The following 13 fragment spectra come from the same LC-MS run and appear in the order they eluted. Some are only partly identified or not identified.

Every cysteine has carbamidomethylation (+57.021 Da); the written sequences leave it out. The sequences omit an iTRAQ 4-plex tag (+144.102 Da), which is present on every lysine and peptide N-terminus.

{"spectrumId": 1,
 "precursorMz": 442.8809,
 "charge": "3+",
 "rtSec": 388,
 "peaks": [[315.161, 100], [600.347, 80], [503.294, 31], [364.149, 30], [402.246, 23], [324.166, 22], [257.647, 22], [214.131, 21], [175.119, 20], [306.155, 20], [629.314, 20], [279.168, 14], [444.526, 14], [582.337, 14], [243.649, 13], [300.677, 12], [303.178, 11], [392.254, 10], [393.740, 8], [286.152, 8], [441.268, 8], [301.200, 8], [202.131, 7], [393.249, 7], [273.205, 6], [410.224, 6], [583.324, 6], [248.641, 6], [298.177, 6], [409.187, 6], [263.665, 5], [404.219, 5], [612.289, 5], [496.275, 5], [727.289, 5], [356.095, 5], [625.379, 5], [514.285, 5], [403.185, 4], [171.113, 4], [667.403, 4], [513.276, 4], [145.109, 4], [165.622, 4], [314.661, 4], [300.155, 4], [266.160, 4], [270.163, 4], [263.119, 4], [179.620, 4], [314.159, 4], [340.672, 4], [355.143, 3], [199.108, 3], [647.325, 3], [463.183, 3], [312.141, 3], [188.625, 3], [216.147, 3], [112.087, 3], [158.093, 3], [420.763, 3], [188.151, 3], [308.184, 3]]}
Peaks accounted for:
ion	m/z
y1 +R	175.12
y2 +Q	303.18
y3 +V	402.25
y4 +T	503.29
y5 +P	600.35
y5(2+)	300.68
b2(2+) +RG	179.62
b3(2+) +S(+79.97)	263.12
b5 +SD	727.29
b5(2+)	364.15
y1-NH3	158.09
y2-NH3	286.15
y5-H2O	582.34
y5-NH3	583.32
b3-H3PO4(2+)	214.13
b4-H3PO4	514.29
b4-H3PO4(2+)	257.65
b5-H3PO4	629.31
b5-H3PO4(2+)	315.16
b5-H2O(2+)	355.14
prec-H3PO4(3+)	410.22
internal PT-CO	171.11
internal PT	199.11
internal PTV	298.18
immonium R-NH3	112.09
whole tag	145.11
Proposed sequence: RGS(+79.97)SDPTVQR
Match confidence: 90%
Other contenders: RGSS(+79.97)DPTVQR, probability 10%
The fragments leave the site open.
Theoretical neutral mass: 1325.6211 Da
Protein: Protein CLEC16A (CLEC16A, Q2KHT3)

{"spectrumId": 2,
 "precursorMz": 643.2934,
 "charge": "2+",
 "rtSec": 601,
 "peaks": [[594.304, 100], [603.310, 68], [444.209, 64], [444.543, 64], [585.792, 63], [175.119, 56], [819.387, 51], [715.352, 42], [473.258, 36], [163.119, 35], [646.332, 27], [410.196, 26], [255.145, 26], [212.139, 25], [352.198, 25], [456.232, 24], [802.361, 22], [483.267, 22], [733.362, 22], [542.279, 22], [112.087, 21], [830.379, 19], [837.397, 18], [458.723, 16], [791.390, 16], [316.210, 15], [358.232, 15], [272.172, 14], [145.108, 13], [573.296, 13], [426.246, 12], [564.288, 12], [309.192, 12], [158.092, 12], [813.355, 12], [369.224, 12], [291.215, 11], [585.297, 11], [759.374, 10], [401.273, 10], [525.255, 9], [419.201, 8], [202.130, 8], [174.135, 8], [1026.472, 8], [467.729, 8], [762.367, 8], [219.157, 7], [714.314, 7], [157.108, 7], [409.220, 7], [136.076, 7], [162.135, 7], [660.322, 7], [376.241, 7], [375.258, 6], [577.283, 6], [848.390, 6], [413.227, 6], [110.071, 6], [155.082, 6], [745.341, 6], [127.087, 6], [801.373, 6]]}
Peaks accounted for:
ion	m/z
y1 +R	175.12
y2 +P	272.17
y3 +P	369.22
y4 +G	426.25
y5 +G	483.27
y6 +Y	646.33
b1 +G	202.13
b2 +R	358.23
b3 +D	473.26
y1-H2O	157.11
y1-NH3	158.09
y2-NH3	255.15
y3-NH3	352.20
y4-NH3	409.22
y7-H3PO4	715.35
y8-H3PO4	830.38
b3-NH3	456.23
b4-H3PO4	542.28
b6-H3PO4	762.37
b7-H3PO4	819.39
b7-H3PO4(2+)	410.20
b8-H3PO4(2+)	458.72
a1	174.14
prec-H3PO4(2+)	594.30
internal GP-CO	127.09
internal GP	155.08
immonium R-NH3	112.09
immonium Y	136.08
whole tag	145.11
Proposed sequence: GRDS(+79.97)YGGPPR
Match confidence: 99%
Other contenders: n/a
Theoretical neutral mass: 1284.5734 Da

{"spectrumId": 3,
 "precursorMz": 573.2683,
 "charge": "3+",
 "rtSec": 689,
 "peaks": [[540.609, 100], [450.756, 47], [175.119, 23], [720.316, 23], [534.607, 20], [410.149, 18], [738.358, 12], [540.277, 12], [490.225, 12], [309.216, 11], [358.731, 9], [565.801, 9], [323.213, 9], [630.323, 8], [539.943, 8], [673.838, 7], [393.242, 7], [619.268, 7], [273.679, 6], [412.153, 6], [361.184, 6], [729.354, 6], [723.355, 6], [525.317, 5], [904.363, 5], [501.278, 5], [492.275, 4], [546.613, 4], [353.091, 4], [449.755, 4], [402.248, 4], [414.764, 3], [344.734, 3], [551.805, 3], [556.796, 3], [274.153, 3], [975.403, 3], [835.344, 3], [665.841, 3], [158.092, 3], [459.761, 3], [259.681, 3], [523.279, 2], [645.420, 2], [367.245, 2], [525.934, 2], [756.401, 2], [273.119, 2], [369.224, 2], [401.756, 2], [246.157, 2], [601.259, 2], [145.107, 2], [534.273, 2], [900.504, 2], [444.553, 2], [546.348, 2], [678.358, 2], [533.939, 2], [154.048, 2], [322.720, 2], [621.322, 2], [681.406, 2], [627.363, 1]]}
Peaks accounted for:
ion	m/z
y1 +R	175.12
y3 +AD	361.18
y4 +E	490.23
y5 +E	619.27
y6 +T	720.32
y7 +D	835.34
b1 +E	274.15
b2 +K	546.35
b2(2+)	273.68
b3 +V	645.42
b3(2+)	323.21
b4(2+) +A	358.73
y1-NH3	158.09
y2-NH3	273.12
y5-H2O	601.26
y8-H3PO4	904.36
y9-H3PO4	975.40
y11-H3PO4(2+)	673.84
b5-H3PO4(2+)	393.24
b6-H3PO4	900.50
b6-H3PO4(2+)	450.76
b7-H3PO4(2+)	501.28
b8-H3PO4(2+)	565.80
b9-H3PO4(2+)	630.32
b10-H3PO4(2+)	665.84
b11-H3PO4(2+)	723.36
a1	246.16
prec-H3PO4(3+)	540.61
whole tag	145.11
Proposed sequence: EKVAS(+79.97)DTEEADR
Match confidence: 99%
Other contenders: n/a
Theoretical neutral mass: 1716.7811 Da
Protein: Arginine-glutamic acid dipeptide repeats protein (RERE, Q9P2R6)

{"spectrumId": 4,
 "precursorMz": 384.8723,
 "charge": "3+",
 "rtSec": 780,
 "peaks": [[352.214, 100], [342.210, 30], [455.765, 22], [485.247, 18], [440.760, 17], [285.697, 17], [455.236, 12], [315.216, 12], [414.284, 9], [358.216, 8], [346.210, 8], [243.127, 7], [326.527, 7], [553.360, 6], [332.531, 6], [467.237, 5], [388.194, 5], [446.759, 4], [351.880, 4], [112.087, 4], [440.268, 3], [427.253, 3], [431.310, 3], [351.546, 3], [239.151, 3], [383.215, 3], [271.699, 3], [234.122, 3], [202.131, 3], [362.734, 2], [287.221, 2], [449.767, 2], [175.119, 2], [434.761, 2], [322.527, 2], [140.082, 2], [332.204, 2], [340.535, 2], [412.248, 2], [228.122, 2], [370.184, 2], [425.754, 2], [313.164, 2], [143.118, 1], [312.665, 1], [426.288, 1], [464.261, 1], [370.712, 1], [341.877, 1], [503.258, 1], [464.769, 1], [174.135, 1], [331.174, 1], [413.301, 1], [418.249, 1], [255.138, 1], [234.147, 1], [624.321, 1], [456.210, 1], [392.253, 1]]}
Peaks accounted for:
ion	m/z
y1 +R	175.12
b1 +G	202.13
b2 +L	315.22
b3 +V	414.28
b4(2+) +R	285.70
b6(2+) +PG	362.73
y3-H3PO4	331.17
y4-H3PO4	388.19
y5-H3PO4	485.25
y5-H3PO4(2+)	243.13
y7-H3PO4(2+)	370.71
y8-H3PO4(2+)	427.25
y8-H2O(2+)	467.24
b4-NH3	553.36
b8-H3PO4(2+)	440.76
a1	174.14
a2	287.22
prec-H3PO4(3+)	352.21
immonium R-NH3	112.09
Proposed sequence: GLVRPGSS(+79.97)R
Match confidence: 75%
Other contenders: GLVRPGS(+79.97)SR, probability 25%
The fragments leave the site open.
Protein: YLP motif-containing protein 1 (YLPM1, P49750)

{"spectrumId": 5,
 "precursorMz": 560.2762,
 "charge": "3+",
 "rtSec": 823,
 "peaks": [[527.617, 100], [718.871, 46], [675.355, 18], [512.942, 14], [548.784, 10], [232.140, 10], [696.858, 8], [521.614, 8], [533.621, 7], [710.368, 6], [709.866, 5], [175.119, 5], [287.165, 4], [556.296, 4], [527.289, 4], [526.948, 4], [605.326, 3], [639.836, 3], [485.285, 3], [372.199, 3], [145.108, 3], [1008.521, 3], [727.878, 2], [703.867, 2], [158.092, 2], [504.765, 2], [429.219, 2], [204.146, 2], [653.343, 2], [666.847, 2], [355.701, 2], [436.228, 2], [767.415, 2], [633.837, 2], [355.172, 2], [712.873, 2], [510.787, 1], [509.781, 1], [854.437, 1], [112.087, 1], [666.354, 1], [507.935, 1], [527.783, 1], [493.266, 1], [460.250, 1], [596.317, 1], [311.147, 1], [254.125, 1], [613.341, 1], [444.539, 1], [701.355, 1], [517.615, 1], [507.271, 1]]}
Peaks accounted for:
ion	m/z
y1 +R	175.12
b1 +S	232.14
b5(2+)	287.17
b9(2+)	436.23
b11(2+) +PQ	548.78
b12(2+) +L	605.33
b13(2+) +G	633.84
y1-NH3	158.09
y4-H3PO4	372.20
y5-H3PO4	485.29
y6-H3PO4	613.34
y8-H3PO4	767.42
y11-H3PO4	1008.52
y11-H3PO4(2+)	504.77
y14-H3PO4(2+)	639.84
b5-NH3	556.30
b6-NH3	653.34
b7-NH3	710.37
b12-H2O(2+)	596.32
b14-H3PO4(2+)	675.36
b15-H3PO4(2+)	703.87
a1	204.15
prec-H3PO4(3+)	527.62
immonium R-NH3	112.09
whole tag	145.11
Proposed sequence: SAGGRPGSGPQLGT(+79.97)GR
Match confidence: 99%
Other contenders: n/a
Theoretical neutral mass: 1677.8070 Da
Protein: PDZ domain-containing protein GIPC1 (GIPC1, O14908)

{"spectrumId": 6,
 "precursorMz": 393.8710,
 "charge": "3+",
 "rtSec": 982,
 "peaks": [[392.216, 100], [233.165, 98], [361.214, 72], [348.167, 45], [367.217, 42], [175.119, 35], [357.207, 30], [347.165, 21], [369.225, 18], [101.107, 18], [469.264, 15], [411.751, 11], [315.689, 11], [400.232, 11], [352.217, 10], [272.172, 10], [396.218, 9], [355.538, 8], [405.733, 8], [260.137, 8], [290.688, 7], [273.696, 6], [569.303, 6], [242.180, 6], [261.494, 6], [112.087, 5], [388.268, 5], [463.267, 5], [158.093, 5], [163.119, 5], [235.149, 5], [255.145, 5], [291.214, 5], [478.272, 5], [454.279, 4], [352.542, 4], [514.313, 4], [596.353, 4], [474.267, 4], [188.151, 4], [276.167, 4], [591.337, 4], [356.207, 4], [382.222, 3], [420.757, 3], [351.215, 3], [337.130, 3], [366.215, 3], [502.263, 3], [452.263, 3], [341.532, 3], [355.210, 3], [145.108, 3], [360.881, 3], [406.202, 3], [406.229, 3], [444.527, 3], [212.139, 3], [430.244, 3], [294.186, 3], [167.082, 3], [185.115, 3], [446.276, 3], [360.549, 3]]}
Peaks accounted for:
ion	m/z
y1 +R	175.12
y2 +P	272.17
y3 +P	369.23
y3(2+)	185.12
b1 +D	260.14
b3 +TL	474.27
b4(2+) +R	315.69
y1-NH3	158.09
y2-NH3	255.15
y3-H2O	351.22
y4-H3PO4	452.26
y7-H3PO4(2+)	411.75
b5-H3PO4(2+)	357.21
b6-H3PO4(2+)	405.73
a3	446.28
prec-H3PO4(3+)	361.21
immonium R-NH3	112.09
whole tag	145.11
b6-H3PO4(2+)+i	406.23
Proposed sequence: DTLRT(+79.97)PPR
Match confidence: 99%
Other contenders: n/a
Theoretical neutral mass: 1178.5931 Da
Protein: Serine/arginine repetitive matrix protein 2 (SRRM2, Q9UQ35)

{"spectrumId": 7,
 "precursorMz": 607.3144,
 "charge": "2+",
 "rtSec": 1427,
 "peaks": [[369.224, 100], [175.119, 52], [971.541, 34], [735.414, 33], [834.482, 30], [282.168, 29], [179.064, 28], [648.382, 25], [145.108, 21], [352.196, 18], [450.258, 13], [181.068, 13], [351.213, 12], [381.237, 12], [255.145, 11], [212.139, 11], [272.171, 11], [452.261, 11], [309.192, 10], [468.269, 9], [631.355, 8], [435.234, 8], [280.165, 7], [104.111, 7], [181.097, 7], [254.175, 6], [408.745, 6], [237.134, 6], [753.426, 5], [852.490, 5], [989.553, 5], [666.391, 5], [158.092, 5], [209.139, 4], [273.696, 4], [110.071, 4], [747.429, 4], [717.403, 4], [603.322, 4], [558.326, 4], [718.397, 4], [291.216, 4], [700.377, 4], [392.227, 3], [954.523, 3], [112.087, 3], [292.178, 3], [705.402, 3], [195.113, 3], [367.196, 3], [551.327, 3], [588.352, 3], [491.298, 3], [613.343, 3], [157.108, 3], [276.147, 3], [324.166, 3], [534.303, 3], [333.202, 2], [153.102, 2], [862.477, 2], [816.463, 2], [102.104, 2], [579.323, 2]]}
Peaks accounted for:
ion	m/z
y1 +R	175.12
y2 +P	272.17
y3 +P	369.22
b1 +H	282.17
b2 +V	381.24
b3 +S	468.27
y1-H2O	157.11
y1-NH3	158.09
y2-NH3	255.15
y3-H2O	351.21
y3-NH3	352.20
y4-H3PO4	452.26
y5-H3PO4	551.33
y6-H3PO4	648.38
y7-H3PO4	735.41
y8-H3PO4	834.48
b3-H2O	450.26
b6-H3PO4	747.43
a1	254.18
prec-H3PO4(2+)	558.33
internal PP	195.11
immonium H	110.07
immonium R-NH3	112.09
whole tag	145.11
Proposed sequence: HVSPVT(+79.97)PPR
Match confidence: 99%
Other contenders: n/a
Theoretical neutral mass: 1212.6138 Da
Protein: Disintegrin and metalloproteinase domain-containing protein 9 (ADAM9, Q13443)

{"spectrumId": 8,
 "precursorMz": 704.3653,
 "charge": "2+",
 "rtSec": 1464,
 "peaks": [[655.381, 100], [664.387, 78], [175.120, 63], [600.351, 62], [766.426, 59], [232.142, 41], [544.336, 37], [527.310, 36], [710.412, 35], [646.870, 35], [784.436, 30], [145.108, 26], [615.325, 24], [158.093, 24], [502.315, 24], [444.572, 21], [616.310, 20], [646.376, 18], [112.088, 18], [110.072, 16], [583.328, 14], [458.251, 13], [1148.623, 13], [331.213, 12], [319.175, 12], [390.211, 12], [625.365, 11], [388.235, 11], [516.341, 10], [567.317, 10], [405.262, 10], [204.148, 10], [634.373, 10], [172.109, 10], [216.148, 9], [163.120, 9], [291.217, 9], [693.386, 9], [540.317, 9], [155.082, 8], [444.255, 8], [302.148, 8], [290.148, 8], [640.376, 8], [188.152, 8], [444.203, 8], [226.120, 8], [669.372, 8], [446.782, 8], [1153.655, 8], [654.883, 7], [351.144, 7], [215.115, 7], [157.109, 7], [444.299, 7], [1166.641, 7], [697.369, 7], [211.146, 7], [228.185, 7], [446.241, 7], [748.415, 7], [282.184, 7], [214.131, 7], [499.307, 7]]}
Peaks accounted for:
ion	m/z
y1 +R	175.12
y3 +SG	319.18
y4 +A	390.21
y6 +PL	600.35
b1 +S	232.14
b2 +V	331.21
b3 +G	388.24
b4 +R	544.34
y1-H2O	157.11
y1-NH3	158.09
y2-H2O	214.13
y2-NH3	215.12
y3-NH3	302.15
y6-NH3	583.33
y7-H3PO4	669.37
y8-H3PO4	766.43
b4-NH3	527.31
b6-H3PO4	710.41
a1	204.15
a4	516.34
prec-H3PO4(2+)	655.38
internal PL	211.15
internal PLA	282.18
immonium R-NH3	112.09
whole tag	145.11
Proposed sequence: SVGRPS(+79.97)PLASGR
Match confidence: 99%
Other contenders: n/a
Theoretical neutral mass: 1406.7153 Da
Protein: USP6 N-terminal-like protein (USP6NL, Q92738)

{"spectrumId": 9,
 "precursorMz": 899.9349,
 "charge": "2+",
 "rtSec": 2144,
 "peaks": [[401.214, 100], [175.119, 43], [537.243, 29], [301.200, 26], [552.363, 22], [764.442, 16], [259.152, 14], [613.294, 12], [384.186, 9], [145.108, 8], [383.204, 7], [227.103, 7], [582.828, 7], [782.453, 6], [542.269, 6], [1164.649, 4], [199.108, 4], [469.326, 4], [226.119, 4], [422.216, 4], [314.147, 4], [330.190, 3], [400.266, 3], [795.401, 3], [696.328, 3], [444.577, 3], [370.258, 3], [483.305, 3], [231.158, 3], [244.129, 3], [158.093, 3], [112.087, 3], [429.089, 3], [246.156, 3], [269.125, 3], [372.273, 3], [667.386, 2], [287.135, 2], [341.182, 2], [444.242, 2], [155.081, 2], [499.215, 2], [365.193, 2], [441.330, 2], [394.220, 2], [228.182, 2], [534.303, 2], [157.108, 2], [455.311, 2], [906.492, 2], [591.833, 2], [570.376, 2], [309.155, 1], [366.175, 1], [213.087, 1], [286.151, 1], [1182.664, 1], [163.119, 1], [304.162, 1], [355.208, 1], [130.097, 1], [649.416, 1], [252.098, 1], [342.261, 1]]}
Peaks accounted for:
ion	m/z
y1 +R	175.12
y2 +E	304.16
y3 +P	401.21
y5 +PD	613.29
b1 +N	259.15
b2 +Y	422.22
b3 +D	537.24
b5 +PK	906.49
y1-H2O	157.11
y1-NH3	158.09
y2-H2O	286.15
y2-NH3	287.14
y3-H2O	383.20
y3-NH3	384.19
y4-NH3	499.22
y6-H3PO4	696.33
y7-H3PO4	795.40
y8-H3PO4(2+)	534.30
y9-H3PO4	1164.65
y9-H3PO4(2+)	582.83
a1	231.16
a2	394.22
internal PE-CO	199.11
internal DP	213.09
internal PE	227.10
internal PK-CO	342.26
internal PK	370.26
internal KV	372.27
internal PKV	469.33
immonium R-NH3	112.09
whole tag	145.11
Proposed sequence: NYDPKVT(+79.97)PDPER
Match confidence: 99%
Other contenders: n/a
Theoretical neutral mass: 1797.8542 Da
Protein: Signal recognition particle subunit SRP72 (SRP72, O76094)

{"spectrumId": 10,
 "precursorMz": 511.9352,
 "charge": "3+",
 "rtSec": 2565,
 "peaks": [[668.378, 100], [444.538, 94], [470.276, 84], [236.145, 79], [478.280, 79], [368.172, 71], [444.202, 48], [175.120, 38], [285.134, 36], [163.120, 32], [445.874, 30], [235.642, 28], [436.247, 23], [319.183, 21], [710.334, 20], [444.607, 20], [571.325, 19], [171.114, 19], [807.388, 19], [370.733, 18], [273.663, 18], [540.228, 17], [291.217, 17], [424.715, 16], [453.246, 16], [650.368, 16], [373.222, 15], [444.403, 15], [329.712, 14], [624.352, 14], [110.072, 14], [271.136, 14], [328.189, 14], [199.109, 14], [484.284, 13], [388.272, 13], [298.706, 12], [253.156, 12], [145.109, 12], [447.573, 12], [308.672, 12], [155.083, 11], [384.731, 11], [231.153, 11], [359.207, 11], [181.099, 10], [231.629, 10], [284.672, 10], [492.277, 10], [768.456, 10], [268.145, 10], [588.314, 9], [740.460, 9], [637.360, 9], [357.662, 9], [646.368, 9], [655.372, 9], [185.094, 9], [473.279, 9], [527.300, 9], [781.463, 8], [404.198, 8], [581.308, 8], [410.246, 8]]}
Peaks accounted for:
ion	m/z
y1 +R	175.12
y3 +PT	373.22
y4 +P	470.28
y4(2+)	235.64
y5 +T	571.33
y6 +P	668.38
y7 +L	781.46
b3(2+) +SRT(+79.97)	285.13
y4-NH3	453.25
y6-H2O	650.37
b3-H3PO4(2+)	236.15
b4-H3PO4(2+)	284.67
b5-H3PO4	655.37
b5-H3PO4(2+)	328.19
b5-H2O(2+)	368.17
b6-H3PO4	768.46
b6-H3PO4(2+)	384.73
b6-H2O(2+)	424.72
internal PT-CO	171.11
internal PT-H2O	181.10
internal PS	185.09
internal PT	199.11
whole tag	145.11
Proposed sequence: SRT(+79.97)PSLPTPPTR
Match confidence: 85%
Other contenders: S(+79.97)RTPSLPTPPTR, probability 15%
The fragments leave the site open.
Theoretical neutral mass: 1532.7834 Da
Protein: Microtubule-associated protein tau (MAPT, P10636)

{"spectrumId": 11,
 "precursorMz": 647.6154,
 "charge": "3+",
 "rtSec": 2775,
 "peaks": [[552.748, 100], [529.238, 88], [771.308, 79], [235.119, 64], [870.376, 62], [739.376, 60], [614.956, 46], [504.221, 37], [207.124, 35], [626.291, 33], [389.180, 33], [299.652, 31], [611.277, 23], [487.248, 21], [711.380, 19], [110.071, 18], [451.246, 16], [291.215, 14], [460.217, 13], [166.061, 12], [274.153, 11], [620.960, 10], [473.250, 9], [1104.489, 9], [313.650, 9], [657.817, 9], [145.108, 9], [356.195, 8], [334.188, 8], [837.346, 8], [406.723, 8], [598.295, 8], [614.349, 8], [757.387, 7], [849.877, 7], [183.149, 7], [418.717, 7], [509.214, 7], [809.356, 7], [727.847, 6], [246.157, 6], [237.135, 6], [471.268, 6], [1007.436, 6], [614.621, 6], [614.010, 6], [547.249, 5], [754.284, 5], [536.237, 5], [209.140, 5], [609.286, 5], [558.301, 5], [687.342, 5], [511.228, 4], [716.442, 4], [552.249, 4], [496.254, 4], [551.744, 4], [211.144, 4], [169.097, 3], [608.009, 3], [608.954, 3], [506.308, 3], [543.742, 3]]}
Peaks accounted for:
ion	m/z
y1 +K	291.22
y2 +C	451.25
y3 +C	611.28
y4 +C	771.31
y5 +V	870.38
y6 +H	1007.44
y6(2+)	504.22
y7 +P	1104.49
y7(2+)	552.75
y8(2+) +L	609.29
y9(2+) +P	657.82
b1 +E	274.15
b2 +D	389.18
b3 +A	460.22
b6 +S(+79.97)PL	837.35
b8(2+) +PH	536.24
y4-NH3	754.28
y11-H3PO4(2+)	727.85
b4-H3PO4	529.24
b5-H3PO4	626.29
b6-H3PO4	739.38
b8-H3PO4(2+)	487.25
a1	246.16
a6	809.36
prec-H3PO4(3+)	614.96
internal PL-CO	183.15
internal PH-CO	207.12
internal HV-CO	209.14
internal PL	211.14
internal PH	235.12
internal HV	237.14
internal PHV	334.19
immonium H	110.07
whole tag	145.11
Proposed sequence: EDAS(+79.97)PLPHVCCCK
Match confidence: 99%
Other contenders: n/a
Theoretical neutral mass: 1939.8235 Da
Protein: tRNA-splicing endonuclease subunit Sen2 (TSEN2, Q8NCE0)

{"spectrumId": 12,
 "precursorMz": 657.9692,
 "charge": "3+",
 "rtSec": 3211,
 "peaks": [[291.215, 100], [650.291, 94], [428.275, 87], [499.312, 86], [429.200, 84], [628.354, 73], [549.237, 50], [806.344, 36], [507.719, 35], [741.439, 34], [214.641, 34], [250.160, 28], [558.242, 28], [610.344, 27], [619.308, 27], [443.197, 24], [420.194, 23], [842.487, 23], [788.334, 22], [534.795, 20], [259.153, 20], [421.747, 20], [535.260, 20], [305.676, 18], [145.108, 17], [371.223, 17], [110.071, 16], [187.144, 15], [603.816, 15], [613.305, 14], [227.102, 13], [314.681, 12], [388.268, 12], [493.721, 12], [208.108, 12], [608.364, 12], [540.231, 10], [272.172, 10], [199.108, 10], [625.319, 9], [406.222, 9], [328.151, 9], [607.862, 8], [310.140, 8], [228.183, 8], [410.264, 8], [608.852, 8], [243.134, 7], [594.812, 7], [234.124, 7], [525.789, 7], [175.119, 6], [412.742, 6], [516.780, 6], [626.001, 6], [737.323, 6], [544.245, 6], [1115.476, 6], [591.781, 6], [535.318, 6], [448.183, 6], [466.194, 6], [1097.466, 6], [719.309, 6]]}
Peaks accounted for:
ion	m/z
y1 +K	291.22
y2 +H	428.28
y2(2+)	214.64
y3 +A	499.31
y3(2+)	250.16
y4 +E	628.35
y4(2+)	314.68
y5 +L	741.44
y5(2+)	371.22
y6 +T	842.49
y6(2+)	421.75
y8(2+) +PE	534.80
b1 +N	259.15
b2 +F	406.22
b3 +E	535.26
b4 +D	650.29
b5 +S	737.32
y2-H2O	410.26
y4-H2O	610.34
y4-H2O(2+)	305.68
y6-H2O(2+)	412.74
y8-H2O(2+)	525.79
b6-H3PO4	806.34
internal PE-CO	199.11
internal PE	227.10
internal LE	243.13
internal PET-H2O	310.14
internal PET	328.15
immonium H	110.07
whole tag	145.11
Proposed sequence: NFEDSS(+79.97)PETLEAHK
Match confidence: 95%
Other contenders: n/a
Theoretical neutral mass: 1970.8866 Da
Protein: Importin-11 (IPO11, Q9UI26)

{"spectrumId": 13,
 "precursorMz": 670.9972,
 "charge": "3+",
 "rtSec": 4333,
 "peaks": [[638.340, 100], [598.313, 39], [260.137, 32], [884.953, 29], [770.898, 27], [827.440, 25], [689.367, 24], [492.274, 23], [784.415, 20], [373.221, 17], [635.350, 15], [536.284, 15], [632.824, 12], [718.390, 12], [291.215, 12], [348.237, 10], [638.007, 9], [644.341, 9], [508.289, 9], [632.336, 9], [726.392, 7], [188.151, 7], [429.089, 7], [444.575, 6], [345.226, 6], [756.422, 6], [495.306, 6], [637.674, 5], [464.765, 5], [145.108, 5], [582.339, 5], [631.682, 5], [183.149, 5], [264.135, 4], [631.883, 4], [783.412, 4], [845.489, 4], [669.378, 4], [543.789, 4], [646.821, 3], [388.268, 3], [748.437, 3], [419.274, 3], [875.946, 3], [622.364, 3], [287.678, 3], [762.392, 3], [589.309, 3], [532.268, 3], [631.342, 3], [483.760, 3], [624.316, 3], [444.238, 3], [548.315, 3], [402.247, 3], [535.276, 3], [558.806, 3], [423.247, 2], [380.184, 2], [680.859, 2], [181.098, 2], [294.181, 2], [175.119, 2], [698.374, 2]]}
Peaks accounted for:
ion	m/z
y1 +K	291.22
y2 +G	348.24
y3 +F	495.31
y4 +S	582.34
y6 +GS	726.39
y7 +T	827.44
y8(2+) +R	492.27
y10(2+) +PD	598.31
b1 +D	260.14
b2 +I	373.22
b3 +Y	536.28
y8-NH3(2+)	483.76
y10-H2O(2+)	589.31
y11-H3PO4(2+)	632.82
y12-H3PO4(2+)	689.37
y13-H3PO4(2+)	770.90
b5-H3PO4	718.39
b8-H3PO4(2+)	543.79
a2	345.23
a3	508.29
prec-H3PO4(3+)	638.34
whole tag	145.11
Proposed sequence: DIYLS(+79.97)PDRTGSSFGK
Match confidence: 99%
Other contenders: n/a
Theoretical neutral mass: 2009.9703 Da
Protein: U2 small nuclear ribonucleoprotein auxiliary factor 35 kDa subunit-related protein 2 (ZRSR2, Q15696)

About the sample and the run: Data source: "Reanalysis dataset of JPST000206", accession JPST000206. organism=Homo sapiens. Sample details: strain: HCT116; material: cells; extract: IMAC phosphopeptide enrichment; itraq mix: metastatic clone (116, 117) and non-metastatic parent clone (114, 115). The proteins had been digested by trypsin. Data were collected on LTQ Orbitrap Velos.